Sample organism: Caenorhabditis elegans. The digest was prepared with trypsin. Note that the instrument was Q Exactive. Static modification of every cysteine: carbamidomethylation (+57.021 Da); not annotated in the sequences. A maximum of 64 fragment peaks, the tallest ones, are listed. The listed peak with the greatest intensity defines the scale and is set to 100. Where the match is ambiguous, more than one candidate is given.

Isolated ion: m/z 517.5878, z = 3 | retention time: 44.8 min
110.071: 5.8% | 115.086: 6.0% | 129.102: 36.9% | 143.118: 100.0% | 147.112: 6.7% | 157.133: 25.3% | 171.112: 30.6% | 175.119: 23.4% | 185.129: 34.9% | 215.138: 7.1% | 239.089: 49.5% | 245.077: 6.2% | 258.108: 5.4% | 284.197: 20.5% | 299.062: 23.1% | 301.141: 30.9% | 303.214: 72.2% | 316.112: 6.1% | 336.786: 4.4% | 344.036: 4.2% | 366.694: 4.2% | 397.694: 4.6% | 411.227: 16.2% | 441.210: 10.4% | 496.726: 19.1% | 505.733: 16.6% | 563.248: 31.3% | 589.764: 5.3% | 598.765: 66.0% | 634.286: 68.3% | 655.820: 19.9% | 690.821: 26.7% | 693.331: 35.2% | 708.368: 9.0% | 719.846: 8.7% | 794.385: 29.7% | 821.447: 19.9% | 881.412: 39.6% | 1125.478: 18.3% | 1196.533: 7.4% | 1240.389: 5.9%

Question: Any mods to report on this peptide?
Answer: No, none.

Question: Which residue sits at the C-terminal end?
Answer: Arginine [R].

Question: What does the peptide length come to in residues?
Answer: It has 15 residues.

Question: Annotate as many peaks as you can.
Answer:
a2+ 143.12
LA-CO internal 157.13
b2+ 171.11
y1+ 175.12
LA internal 185.13
DE internal 245.08
AAD internal 258.11
b3+ 284.20
y2+ 303.21
ADE internal 316.11
y7++ 397.69
y8++ 441.21
y9-H2O++ 496.73
y9++ 505.73
y10++ 563.25
y11-H2O++ 589.76
y11++ 598.77
y12++ 634.29
y13++ 690.82
y6+ 693.33
y7+ 794.39
y8+ 881.41
y10+ 1125.48
y11+ 1196.53

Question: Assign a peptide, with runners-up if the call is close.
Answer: GILAADESTGSMDKR (99%)

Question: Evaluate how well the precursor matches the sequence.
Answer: The error is +0.6 ppm, given a calculated m/z of 517.5875.

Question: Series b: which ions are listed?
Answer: b2 and b3.

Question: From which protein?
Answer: Fructose-bisphosphate aldolase 1 (aldo-1, P54216), residues 29 to 43.

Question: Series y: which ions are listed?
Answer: y1, y2, y6, y7, y8, y9, y10, y11, y12 and y13.